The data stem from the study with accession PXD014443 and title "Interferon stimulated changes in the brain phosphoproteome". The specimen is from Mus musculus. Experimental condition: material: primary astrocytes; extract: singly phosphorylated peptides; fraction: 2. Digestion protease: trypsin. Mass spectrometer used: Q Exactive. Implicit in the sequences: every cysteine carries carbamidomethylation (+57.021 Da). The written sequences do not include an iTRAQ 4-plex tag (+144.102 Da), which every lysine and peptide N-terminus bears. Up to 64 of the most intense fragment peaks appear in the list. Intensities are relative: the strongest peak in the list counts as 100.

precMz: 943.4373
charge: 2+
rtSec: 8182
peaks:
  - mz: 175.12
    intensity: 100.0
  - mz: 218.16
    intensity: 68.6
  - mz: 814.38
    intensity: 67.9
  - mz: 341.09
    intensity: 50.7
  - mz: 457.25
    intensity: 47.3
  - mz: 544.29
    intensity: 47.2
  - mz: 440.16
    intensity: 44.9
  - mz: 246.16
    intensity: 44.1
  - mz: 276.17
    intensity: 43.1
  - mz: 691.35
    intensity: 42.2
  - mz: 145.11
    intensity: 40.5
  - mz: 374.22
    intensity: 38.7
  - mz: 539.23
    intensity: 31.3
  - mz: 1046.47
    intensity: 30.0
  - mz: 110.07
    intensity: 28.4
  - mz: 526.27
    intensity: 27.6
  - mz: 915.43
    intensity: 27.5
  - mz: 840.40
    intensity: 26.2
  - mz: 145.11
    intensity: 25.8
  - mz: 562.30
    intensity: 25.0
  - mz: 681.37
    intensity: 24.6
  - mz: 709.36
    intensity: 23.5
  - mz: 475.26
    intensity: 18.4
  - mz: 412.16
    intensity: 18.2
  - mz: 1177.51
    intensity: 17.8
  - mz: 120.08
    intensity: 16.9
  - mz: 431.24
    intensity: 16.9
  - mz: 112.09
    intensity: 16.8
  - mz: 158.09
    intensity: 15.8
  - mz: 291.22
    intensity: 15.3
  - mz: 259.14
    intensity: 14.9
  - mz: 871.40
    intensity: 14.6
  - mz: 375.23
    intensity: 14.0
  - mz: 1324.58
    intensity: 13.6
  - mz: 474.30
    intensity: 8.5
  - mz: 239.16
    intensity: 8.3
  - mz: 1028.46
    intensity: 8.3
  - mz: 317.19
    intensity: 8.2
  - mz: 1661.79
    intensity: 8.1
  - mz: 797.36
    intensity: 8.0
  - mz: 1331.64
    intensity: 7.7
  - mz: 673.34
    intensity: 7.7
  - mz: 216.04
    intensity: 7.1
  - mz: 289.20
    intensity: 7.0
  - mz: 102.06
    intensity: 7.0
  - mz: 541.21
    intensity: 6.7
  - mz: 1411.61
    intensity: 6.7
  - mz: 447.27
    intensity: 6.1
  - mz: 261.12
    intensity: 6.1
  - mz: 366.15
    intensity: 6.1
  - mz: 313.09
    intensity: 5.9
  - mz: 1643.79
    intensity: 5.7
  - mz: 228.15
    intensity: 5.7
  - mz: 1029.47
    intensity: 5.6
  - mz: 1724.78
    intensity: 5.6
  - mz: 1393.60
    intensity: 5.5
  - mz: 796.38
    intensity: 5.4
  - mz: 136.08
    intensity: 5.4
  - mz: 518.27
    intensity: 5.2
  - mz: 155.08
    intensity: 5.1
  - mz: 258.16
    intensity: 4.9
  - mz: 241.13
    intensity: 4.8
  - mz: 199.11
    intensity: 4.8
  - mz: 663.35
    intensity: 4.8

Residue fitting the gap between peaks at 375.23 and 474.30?
Peak-to-peak difference 99.07; matches valine (V), residue mass 99.07.

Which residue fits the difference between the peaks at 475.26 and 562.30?
Taking the difference yields 87.04, in agreement with serine (S), residue mass 87.03.

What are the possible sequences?
1. TAGTSFMMTPY[+79.9663]VVTR	0.99

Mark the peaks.
y_1+ 175.12
a_1+ 218.16
y_6+ 814.38
int PY[+79.9663] 341.09
b_4-H2O+ 457.25
b_5-H2O+ 544.29
int PY[+79.9663]V 440.16
b_1+ 246.16
y_2+ 276.17
b_6-H2O+ 691.35
whole tag 145.11
b_3+ 374.22
int PY[+79.9663]VV 539.23
y_8+ 1046.47
y_7+ 915.43
b_7+ 840.40
b_5+ 562.30
a_6+ 681.37
b_6+ 709.36
b_4+ 475.26
y_9+ 1177.51
Imm-F 120.08
Imm-R-NH3 112.09
y_1-NH3+ 158.09
y_2-NH3+ 259.14
y_3+ 375.23
y_10+ 1324.58
y_4+ 474.30
y_8-H2O+ 1028.46
b_2+ 317.19
y_6-NH3+ 797.36
Imm-Y(ph) 216.04
a_2+ 289.20
int TPY[+79.9663]V 541.21
y_11+ 1411.61
a_4+ 447.27
int SFM 366.15
int PY[+79.9663]-CO 313.09
y_11-H2O+ 1393.60
y_6-H2O+ 796.38
Imm-Y 136.08
y_2-H2O+ 258.16
int TP 199.11

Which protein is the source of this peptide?
Mitogen-activated protein kinase 8 (Mapk8, Q91Y86), residues 175 to 189 (other genes whose proteins hold it: 1).

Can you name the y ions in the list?
y1, y2, y3, y4, y6, y7, y8, y9, y10 and y11.

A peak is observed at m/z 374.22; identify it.
m/z 374.22: b_3+, the first 3 residues (TAG), charge 1+.

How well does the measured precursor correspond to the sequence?
Against the calculated m/z of 943.4391, the error is -1.9 ppm.